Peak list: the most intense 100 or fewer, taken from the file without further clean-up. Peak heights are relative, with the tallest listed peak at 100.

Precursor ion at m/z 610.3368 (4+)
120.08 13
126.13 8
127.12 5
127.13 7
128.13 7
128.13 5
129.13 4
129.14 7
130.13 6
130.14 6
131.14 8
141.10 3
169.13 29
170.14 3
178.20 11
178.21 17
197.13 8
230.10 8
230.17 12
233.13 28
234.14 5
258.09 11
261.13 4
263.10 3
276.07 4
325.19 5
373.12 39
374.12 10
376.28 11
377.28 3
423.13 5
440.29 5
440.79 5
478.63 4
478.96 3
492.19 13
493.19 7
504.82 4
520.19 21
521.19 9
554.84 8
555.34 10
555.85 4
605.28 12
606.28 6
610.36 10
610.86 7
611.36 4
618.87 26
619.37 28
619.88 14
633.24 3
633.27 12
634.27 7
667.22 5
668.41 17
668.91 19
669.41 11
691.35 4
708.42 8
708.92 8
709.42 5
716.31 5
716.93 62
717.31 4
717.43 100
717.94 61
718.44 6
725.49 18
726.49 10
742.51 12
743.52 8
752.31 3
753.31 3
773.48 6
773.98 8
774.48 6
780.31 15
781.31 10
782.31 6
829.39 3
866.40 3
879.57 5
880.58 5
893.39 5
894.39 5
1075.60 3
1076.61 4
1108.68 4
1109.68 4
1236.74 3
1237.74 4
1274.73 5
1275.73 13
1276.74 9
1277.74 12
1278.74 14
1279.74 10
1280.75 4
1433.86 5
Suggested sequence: M[Oxidation]IPC[Carbamidomethyl]DFLIPVQTQHPIRK[TMT6plex] (secure, 99%)
Mods: oxidation on M1, carbamidomethylation on C4 and a TMT 6/10/11-plex tag on K18
Theoretical neutral mass: 2437.3177 Da
Precursor mass error: +0.2 ppm
Explained intensity: 76%
Bond coverage: 11 of 17
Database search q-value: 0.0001
Stretches of unproven order: M1-I2, P3-D5, T12-Q13, P15-R17
Peaks accounted for: [(120.08, "imm F"), (126.13, "reporter ion"), (127.12, "reporter ion"), (127.13, "reporter ion"), (128.13, "reporter ion"), (128.13, "reporter ion"), (129.13, "reporter ion"), (129.14, "reporter ion"), (130.13, "reporter ion"), (130.14, "reporter ion"), (131.14, "reporter ion"), (197.13, "b2-CH4SO"), (230.17, "cleaved tag"), (233.13, "a2"), (234.14, "a2+i"), (261.13, "b2"), (325.19, "internal PVQ"), (373.12, "internal PC[Carbamidomethyl]D"), (374.12, "internal PC[Carbamidomethyl]D+i"), (376.28, "y1"), (377.28, "y1+i"), (423.13, "internal C[Carbamidomethyl]DF"), (440.29, "y5(2+)"), (440.79, "y5(2+)+i"), (520.19, "internal PC[Carbamidomethyl]DF"), (521.19, "internal PC[Carbamidomethyl]DF+i"), (554.84, "y7(2+)"), (555.34, "y7(2+)+i"), (555.85, "y7(2+)+2i"), (618.87, "y8(2+)"), (619.37, "y8(2+)+i"), (619.88, "y8(2+)+2i"), (633.24, "b5"), (633.27, "internal PC[Carbamidomethyl]DFL"), (634.27, "internal PC[Carbamidomethyl]DFL+i"), (668.41, "y9(2+)"), (668.91, "y9(2+)+i"), (669.41, "y9(2+)+2i"), (691.35, "internal PVQTQH"), (708.42, "y10-NH3(2+)"), (708.92, "y10-NH3(2+)+i"), (709.42, "y10-NH3(2+)+2i"), (716.31, "b6-CH4SO"), (716.93, "y10(2+)"), (717.31, "b6-CH4SO+i"), (717.43, "y10(2+)+i"), (717.94, "y10(2+)+2i"), (718.44, "y10(2+)+3i"), (725.49, "y4-NH3"), (726.49, "y4-NH3+i"), (742.51, "y4"), (743.52, "y4+i"), (752.31, "a6"), (773.48, "y11(2+)"), (773.98, "y11(2+)+i"), (774.48, "y11(2+)+2i"), (780.31, "b6"), (781.31, "b6+i"), (782.31, "b6+2i"), (829.39, "b7-CH4SO"), (879.57, "y5"), (880.58, "y5+i"), (893.39, "b7"), (894.39, "b7+i"), (1108.68, "y7"), (1109.68, "y7+i"), (1236.74, "y8"), (1237.74, "y8+i")]

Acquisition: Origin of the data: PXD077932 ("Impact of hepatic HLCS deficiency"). The biological material was derived from Mus musculus. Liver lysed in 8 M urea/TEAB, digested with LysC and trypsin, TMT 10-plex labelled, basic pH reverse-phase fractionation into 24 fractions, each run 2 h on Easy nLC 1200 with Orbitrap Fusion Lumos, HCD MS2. Sample details: run type: fraction series; material: liver; genotype: Hlcs floxed; time: 24 h fasted; tmt mix: eGFP-injected control and iCre-injected Hlcs liver knockout; fraction: 6. The peptides come from proteins digested with trypsin. The fragmentation method was HCD, and the measurements were made on Orbitrap Fusion Lumos.